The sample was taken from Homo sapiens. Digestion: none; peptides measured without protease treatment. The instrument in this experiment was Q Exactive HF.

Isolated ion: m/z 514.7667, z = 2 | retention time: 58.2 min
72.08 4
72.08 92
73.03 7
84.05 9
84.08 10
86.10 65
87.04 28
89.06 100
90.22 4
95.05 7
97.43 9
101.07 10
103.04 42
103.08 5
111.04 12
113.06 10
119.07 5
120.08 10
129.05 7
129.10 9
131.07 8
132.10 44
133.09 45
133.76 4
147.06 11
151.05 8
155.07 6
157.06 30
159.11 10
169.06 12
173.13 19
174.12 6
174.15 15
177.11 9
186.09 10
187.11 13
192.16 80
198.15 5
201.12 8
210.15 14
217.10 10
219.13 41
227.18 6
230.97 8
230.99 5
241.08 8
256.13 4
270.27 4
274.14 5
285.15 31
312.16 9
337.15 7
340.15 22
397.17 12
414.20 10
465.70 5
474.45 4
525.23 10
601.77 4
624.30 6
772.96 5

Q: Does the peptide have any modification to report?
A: Yes, specifically cyclisation to pyroglutamate on the N-terminus.

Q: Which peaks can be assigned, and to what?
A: 132.10 = y1 +L | 219.13 = y2 +S | 241.08 = b2 +[-17.0265]-QE | 340.15 = b3 +V | 397.17 = b4 +G | 525.23 = b5 +Q | 624.30 = b6 +V | 201.12 = y2-H2O | 84.05 = a1 | 312.16 = a3 | 256.13 = int(SVS-H2O) | 274.14 = int(SVS) | 285.15 = int(VGQ) | 414.20 = int(EVGQ) | 72.08 = Imm-V | 86.10 = Imm-L/I | 101.07 = Imm-Q

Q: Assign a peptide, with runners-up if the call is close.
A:
- [-17.0265]-QEVGQVSVSL (confidence 0.99)

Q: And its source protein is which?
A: Integrin alpha-V (ITGAV, P06756), residues 340 to 349.

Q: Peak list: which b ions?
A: b2, b3, b4, b5 and b6.